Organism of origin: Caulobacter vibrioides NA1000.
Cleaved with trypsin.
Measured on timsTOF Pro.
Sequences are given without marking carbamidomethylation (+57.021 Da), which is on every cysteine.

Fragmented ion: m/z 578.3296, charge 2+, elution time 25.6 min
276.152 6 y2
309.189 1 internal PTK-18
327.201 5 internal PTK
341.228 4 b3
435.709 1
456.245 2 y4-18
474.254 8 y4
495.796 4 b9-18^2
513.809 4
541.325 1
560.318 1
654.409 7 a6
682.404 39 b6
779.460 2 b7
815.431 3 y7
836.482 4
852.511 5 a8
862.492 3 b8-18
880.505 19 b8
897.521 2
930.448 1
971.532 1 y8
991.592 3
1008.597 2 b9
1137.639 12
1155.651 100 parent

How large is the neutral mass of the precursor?
Result 1154.645 Da; calc: (m/z − 1.00728) × 2.

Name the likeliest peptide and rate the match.
ALRPMLPTKE (0.99)

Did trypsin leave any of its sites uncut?
Yes, 1: after K9.

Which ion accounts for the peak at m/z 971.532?
m/z 971.532 is labelled y8, which refers to the last 8 residues (RPMLPTKE), charge 1+.

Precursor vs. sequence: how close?
Taking 578.3314 as the calculated m/z, the error equals -3.0 ppm.

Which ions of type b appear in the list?
b3, b6, b7, b8 and b9.